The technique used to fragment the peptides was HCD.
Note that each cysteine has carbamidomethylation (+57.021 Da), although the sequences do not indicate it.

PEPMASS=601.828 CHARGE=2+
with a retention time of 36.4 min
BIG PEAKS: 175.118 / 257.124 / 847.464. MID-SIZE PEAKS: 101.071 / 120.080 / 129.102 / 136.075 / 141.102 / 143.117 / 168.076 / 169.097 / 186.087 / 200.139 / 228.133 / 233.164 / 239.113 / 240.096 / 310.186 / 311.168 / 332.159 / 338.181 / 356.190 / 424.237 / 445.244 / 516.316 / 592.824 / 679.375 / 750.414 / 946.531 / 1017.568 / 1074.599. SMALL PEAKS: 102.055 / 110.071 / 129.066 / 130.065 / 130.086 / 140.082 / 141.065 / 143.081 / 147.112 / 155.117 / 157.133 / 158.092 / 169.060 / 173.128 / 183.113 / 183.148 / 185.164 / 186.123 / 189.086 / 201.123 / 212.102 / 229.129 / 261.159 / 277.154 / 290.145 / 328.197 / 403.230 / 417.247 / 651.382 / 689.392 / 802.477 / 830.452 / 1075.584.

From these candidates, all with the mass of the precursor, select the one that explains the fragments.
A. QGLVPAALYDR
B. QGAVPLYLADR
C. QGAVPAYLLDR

C, sequence QGAVPAYLLDR. The b and y ion matches total 5 for A, 11 for B and 14 for C.

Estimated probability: 99%
Ion assignments:
mz,ion
847.46,y7
257.12,b3
175.12,y1
186.09,b2
239.11,b3-H2O
338.18,b4-H2O
679.38,y5
141.10,internal PA-CO
168.08,b2-H2O
592.82,p-H2O²⁺
169.10,internal PA
240.10,b3-NH3
750.41,y6
332.16,internal PAY
946.53,y8
101.07,a1
424.24,y7²⁺
136.08,imm(Y)
1017.57,y9
516.32,y4
1074.60,y10
445.24,internal PAYL
228.13,internal GAV
356.19,b4
158.09,a2
169.06,b2-NH3
328.20,a4
229.13,a3
403.23,y3
129.07,internal GA
290.15,y2
277.15,internal YL